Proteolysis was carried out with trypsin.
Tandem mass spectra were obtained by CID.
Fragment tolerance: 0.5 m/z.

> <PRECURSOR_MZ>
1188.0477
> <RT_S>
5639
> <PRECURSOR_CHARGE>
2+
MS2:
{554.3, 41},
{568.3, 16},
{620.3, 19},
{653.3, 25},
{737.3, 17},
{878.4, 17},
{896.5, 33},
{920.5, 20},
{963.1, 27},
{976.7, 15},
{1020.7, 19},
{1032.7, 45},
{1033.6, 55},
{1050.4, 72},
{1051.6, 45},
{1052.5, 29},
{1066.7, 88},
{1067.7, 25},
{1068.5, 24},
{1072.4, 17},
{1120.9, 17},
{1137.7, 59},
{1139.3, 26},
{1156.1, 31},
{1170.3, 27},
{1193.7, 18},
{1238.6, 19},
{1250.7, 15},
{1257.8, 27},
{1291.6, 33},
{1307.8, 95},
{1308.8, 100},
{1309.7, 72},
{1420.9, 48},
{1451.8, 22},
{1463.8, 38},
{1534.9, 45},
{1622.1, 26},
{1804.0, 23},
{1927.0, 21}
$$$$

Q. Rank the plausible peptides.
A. EGTYSDTSNIGIAGLENVYEDK (prob. 99%)

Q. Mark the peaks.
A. y4 (554.3) | y7 (896.5) | y9 (1066.7) | y10 (1137.7) | y11 (1250.7) | y12 (1307.8) | y13 (1420.9) | y14 (1534.9) | y18 2+ (963.1) | b10 (1068.5) | b12 (1238.6) | y7-H2O (878.4) | b18-H2O (1804.0) | a15 (1451.8) | b6 or y5 (653.3) | y9 isotope (1067.7)